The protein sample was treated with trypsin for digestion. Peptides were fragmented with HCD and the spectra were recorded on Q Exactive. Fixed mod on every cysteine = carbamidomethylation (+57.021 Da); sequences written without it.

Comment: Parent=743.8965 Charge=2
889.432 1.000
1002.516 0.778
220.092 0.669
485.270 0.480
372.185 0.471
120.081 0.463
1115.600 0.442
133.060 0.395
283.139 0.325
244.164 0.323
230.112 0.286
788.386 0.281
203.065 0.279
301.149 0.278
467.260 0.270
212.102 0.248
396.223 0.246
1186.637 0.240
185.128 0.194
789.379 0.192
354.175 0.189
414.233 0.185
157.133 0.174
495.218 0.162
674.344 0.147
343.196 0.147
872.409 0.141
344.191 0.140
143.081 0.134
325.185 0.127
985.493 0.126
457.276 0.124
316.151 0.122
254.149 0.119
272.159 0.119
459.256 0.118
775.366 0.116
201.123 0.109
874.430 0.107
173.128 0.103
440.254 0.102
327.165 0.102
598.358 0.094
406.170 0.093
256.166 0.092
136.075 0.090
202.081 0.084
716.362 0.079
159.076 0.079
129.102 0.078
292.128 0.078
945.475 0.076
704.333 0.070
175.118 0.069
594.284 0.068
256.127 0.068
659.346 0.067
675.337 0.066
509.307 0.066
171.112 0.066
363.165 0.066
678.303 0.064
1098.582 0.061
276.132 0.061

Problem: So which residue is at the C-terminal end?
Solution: K = lysine.

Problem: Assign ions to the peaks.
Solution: y1-H2O+ 129.102, b2+ 143.081, internal AL-CO 157.133, internal AS 159.076, internal AL 185.128, internal NS 202.081, b3-H2O+ 212.102, b3+ 230.112, y2+ 244.164, internal AAL 256.166, b4-H2O+ 283.139, b4+ 301.149, internal SAAL 343.196, a5+ 344.191, b5-H2O+ 354.175, b5+ 372.185, a6+ 457.276, y4+ 459.256, b6-H2O+ 467.260, b6+ 485.270, b7+ 598.358, y6+ 674.344, y7+ 788.386, y8-NH3+ 872.409, y8+ 889.432, y9-NH3+ 985.493, y9+ 1002.516, y10-NH3+ 1098.582, y10+ 1115.600, y11+ 1186.637

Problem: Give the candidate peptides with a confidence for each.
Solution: AASAALITNTNSQPK
Certainty: firm